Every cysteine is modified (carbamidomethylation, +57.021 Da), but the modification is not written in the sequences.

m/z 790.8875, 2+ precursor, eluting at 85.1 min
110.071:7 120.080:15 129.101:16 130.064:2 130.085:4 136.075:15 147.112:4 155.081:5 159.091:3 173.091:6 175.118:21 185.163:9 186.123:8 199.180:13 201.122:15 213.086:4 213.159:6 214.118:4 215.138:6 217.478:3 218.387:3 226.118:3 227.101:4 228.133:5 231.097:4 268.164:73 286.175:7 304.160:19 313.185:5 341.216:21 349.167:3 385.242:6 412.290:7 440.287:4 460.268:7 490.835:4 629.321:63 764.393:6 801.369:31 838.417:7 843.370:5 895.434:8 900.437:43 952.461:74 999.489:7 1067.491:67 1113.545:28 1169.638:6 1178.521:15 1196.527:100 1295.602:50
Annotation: 136.075 Y immonium | 155.081 b2-H2O | 159.091 W immonium | 173.091 b2 | 175.118 y1 | 185.163 int. IV-CO | 213.159 int. IV | 215.138 int. TI | 268.164 b3-H2O | 286.175 b3 | 385.242 b4 | 460.268 y3 | 838.417 y6 | 895.434 y7 | 952.461 y8 | 1067.491 y9 | 1178.521 y10-H2O | 1196.527 y10 | 1295.602 y11
Shortlist: {"ATIVEDGGTNYWVR": 0.99}
PTMs: none; Formula: C70H105N19O23; Monoisotopic mass: 1579.7631 Da; Error: -1.7 ppm; Backbone bonds with an ion: 9 of 13; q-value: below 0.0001

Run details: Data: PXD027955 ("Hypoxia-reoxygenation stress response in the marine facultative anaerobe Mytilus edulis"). Species sampled: Mytilus edulis. Experimental condition: material: digestive gland mitochondria; extract: phosphoprotein enrichment; treatment: normoxic control. The sample was digested using trypsin. For these measurements the instrument was Q Exactive.